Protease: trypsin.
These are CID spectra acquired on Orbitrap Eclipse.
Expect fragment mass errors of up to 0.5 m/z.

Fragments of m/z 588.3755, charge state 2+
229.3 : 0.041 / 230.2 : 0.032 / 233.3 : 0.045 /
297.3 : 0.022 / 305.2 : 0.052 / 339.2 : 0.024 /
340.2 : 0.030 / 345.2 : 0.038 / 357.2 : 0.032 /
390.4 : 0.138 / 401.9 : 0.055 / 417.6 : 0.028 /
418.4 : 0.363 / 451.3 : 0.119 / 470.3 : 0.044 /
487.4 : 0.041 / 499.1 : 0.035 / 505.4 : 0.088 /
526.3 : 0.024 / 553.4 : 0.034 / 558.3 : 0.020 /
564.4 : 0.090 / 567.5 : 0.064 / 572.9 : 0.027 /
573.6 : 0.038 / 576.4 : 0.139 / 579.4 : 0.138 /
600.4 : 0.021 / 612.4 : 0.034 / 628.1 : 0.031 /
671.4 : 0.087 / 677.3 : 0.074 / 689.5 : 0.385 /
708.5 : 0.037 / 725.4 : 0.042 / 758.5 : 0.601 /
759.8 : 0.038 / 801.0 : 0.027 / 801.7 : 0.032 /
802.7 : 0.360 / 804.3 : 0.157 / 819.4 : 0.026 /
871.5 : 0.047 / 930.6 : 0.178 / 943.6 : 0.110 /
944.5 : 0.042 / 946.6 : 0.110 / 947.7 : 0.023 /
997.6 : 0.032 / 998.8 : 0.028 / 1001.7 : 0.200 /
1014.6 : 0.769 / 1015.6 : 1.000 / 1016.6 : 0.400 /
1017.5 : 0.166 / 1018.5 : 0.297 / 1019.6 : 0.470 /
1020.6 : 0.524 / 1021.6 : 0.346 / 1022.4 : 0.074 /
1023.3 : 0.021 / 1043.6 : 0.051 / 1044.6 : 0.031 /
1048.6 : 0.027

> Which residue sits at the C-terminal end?
Arginine, written R.

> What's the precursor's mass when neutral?
The calculation (m/z − 1.00728) × 2 returns 1174.736 Da.

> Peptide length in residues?
It has 8 residues.

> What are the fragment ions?
y3-17 = 357.2, a1 = 390.4, b1 = 418.4, y4-17 = 470.3, b2 = 505.4, b3-18 = 558.3, b3 = 576.4, parent-18(2+) = 579.4, y5 = 600.4, y6 = 671.4, b4 = 689.5, y7 = 758.5, b5 = 802.7, b6 = 930.6, b7 = 1001.7

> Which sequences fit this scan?
#1 [TMTpro]-ISALLQAR - 0.99

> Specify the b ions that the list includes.
b1, b2, b3, b4, b5, b6 and b7.

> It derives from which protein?
N-fatty-acyl-amino acid synthase/hydrolase PM20D1 (Pm20d1, Q8C165), residues 202 to 209.